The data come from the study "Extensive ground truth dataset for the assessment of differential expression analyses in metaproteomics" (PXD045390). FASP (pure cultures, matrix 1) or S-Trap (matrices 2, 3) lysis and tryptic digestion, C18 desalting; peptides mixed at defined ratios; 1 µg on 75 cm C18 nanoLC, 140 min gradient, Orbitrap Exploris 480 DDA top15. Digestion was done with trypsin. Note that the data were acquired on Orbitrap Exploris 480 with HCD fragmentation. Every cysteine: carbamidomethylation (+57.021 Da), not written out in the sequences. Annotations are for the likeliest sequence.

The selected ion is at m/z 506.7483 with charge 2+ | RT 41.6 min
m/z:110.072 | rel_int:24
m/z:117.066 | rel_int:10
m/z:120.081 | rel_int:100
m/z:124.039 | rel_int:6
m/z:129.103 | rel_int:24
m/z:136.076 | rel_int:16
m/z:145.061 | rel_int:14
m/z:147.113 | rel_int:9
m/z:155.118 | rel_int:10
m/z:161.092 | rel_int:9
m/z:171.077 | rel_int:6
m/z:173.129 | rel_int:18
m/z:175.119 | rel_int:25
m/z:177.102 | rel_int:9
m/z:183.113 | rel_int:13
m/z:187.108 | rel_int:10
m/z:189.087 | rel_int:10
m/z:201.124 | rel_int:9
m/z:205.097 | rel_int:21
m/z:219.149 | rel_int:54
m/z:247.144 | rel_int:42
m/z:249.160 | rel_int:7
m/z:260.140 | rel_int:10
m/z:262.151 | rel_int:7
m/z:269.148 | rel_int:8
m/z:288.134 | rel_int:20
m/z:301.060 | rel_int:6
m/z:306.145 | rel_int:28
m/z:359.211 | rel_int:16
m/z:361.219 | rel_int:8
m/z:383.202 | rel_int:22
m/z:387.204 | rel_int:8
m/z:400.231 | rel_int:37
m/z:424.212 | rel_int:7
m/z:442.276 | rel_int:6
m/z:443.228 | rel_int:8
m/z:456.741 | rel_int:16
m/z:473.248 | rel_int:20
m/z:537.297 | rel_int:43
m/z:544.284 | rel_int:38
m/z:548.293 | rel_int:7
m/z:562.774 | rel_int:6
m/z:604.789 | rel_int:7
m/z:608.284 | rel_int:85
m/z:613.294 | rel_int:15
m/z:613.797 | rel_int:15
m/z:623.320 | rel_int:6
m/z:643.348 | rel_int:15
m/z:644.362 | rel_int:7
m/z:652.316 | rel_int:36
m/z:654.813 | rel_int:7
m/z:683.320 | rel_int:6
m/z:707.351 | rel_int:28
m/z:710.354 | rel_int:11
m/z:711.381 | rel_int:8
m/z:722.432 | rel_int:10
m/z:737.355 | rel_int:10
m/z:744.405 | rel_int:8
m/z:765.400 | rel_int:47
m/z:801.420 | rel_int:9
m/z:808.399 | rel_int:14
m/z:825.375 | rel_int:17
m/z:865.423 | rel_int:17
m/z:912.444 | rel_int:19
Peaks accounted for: 175.119 y1+ | 608.284 y5+ | 707.351 y6+ | 808.399 y7+ | 865.423 y8+ | 205.097 b2+ | 306.145 b3+ | 473.248 y4-CH4SO+ | 544.284 y5-CH4SO+ | 744.405 y7-CH4SO+ | 801.420 y8-CH4SO+ | 424.212 y8-H2O++ | 288.134 b3-H2O+ | 387.204 b4-H2O+ | 177.102 a2+ | 120.081 Imm-F
Best candidate: FGTVASQM[Oxidation]R
Reliability: 0.99
Lower-ranked matches: none close
Modified residues: oxidation on M8; Molecular formula: C42H69N13O14S; Mass error: +1.3 ppm; Intensity explained: 37%; Backbone bonds with an ion: 5 of 8; Order not fixed by the main ion series: A5-M8